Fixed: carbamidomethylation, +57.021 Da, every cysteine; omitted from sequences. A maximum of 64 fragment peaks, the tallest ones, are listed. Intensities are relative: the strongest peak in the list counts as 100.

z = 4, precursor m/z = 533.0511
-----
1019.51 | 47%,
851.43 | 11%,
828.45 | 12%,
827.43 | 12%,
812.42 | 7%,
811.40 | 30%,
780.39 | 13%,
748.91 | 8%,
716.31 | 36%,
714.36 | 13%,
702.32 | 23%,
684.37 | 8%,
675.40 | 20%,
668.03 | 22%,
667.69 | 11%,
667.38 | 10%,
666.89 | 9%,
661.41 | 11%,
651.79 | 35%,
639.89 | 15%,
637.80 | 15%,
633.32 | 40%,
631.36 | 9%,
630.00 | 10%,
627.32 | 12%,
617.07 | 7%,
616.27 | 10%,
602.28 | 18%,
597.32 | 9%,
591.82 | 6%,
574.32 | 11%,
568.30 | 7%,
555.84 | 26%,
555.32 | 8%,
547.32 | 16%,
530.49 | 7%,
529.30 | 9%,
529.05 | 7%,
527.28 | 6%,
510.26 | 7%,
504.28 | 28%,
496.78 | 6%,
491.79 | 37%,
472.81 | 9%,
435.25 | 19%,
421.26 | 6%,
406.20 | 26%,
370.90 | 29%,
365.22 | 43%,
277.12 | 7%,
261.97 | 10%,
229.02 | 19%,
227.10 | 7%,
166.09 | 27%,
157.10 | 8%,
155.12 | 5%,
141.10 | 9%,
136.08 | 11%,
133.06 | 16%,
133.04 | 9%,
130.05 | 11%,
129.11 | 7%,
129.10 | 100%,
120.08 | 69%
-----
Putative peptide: KIQLLRRSDPAAFESRLE - 90%
Modified residues: none | Calculated monoisotopic mass: 2128.1753 Da | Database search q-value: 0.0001 | Protein: ATP synthase mitochondrial F1 complex assembly factor 1 (ATPAF1, Q5TC12) | Position in protein: 83-100 | Neutral mass: 2128.175 Da
Peak identities:
120.08 Imm-F
129.11 Imm-R
130.05 y1-H2O
370.90 b9+++
504.28 y4
510.26 y9++
547.32 b9-NH3++
555.84 b9++
602.28 y11-H2O++
630.00 y16+++
631.36 b11-NH3++
633.32 y5
639.89 b11++
666.89 b12-NH3++
667.69 y17+++
668.03 y17+++ iso1
675.40 b12++
780.39 y6
851.43 y7
1019.51 y9

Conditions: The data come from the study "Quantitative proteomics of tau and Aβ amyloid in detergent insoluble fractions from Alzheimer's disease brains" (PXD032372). The sample originates from Homo sapiens. Proteins were cut into peptides with Lys-N. Which instrument and fragmentation? Orbitrap Eclipse and HCD.